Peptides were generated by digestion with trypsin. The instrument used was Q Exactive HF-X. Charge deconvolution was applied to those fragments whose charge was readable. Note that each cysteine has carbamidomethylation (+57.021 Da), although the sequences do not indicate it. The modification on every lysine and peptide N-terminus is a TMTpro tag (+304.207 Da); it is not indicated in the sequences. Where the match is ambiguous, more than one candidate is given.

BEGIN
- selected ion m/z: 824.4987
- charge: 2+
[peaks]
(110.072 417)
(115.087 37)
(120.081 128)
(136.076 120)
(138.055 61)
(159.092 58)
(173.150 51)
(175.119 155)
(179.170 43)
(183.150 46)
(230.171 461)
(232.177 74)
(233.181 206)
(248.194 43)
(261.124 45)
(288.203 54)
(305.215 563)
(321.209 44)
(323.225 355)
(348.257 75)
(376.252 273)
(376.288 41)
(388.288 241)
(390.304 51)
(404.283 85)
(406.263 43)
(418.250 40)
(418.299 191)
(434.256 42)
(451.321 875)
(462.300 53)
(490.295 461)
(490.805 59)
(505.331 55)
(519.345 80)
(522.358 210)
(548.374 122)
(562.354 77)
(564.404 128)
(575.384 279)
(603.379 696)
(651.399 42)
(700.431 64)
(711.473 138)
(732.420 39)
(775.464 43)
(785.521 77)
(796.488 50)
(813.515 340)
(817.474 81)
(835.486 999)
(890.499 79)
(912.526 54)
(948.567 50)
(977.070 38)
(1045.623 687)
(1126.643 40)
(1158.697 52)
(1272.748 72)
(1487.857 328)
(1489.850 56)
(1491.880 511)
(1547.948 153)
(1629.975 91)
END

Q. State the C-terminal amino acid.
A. Lysine, K.

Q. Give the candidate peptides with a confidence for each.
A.
1. ANLPLPSEAK | almost certain, 99%

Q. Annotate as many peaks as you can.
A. whole tag at 305.22, a1 at 348.26, b1 at 376.25, y5++ at 418.25, y1 at 451.32, a2 at 462.30, b2 at 490.30, y2-NH3 at 505.33, y2 at 522.36, a3 at 575.38, b3 at 603.38, y3 at 651.40, b4 at 700.43, a5 at 785.52, b5-NH3 at 796.49, b5 at 813.52, y5-H2O at 817.47, y5 at 835.49, y6 at 948.57, y7 at 1045.62, b8 at 1126.64, y8 at 1158.70, y9 at 1272.75

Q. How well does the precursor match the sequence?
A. Calculated m/z 824.4999 implies an error of -1.5 ppm.

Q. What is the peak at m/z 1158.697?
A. For m/z 1158.697, the assignment is y8: the last 8 residues (LPLPSEAK), charge 1+.

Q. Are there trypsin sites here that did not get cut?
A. No, none.

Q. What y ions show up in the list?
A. y1, y2, y3, y5, y6, y7, y8 and y9.